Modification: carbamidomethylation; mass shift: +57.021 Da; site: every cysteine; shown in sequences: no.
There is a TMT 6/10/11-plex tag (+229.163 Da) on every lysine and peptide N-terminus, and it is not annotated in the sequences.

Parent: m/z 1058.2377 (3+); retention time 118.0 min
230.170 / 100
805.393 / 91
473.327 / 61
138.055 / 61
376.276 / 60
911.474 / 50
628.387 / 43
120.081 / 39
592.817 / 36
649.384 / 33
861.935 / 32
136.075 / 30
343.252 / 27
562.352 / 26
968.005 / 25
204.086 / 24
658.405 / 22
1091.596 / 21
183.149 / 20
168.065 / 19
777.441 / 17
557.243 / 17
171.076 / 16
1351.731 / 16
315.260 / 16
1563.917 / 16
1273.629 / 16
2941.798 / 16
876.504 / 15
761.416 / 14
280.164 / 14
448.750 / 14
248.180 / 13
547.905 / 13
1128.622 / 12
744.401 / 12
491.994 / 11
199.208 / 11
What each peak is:
- 230.170: tag ion
- 805.393: b12++
- 376.276: y1
- 911.474: b14++
- 628.387: b4
- 120.081: imm. F
- 592.817: b9++
- 649.384: y3
- 861.935: b13++
- 136.075: imm. Y
- 343.252: b1
- 562.352: y2
- 968.005: b15++
- 1091.596: y8
- 777.441: y4
- 1351.731: y10
- 315.260: a1
- 1563.917: y12
- 876.504: y5
Best match: ILGDMRPGDYFDLVLFGSAVQSWK (high, 99%)
Modified residues: only the fixed ones; Elemental formula: C142[13C]8H228N32[15N]2O39S; Calculated monoisotopic mass: 3171.6833 Da; Intensity explained: 64%; Protein match: Inter-alpha-trypsin inhibitor heavy chain H1 (ITIH1, Q0VCM5); Species: Bos taurus; Stretches of unproven order: L2-D4, M5-D9, Y10-D12, G17-A19

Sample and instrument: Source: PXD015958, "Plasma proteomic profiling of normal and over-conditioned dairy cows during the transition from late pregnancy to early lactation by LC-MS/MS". Material from Bos taurus was analysed. The sample: strain: Holstein; material: blood plasma. Protein cleavage by trypsin. The peptides were measured on Q Exactive Plus.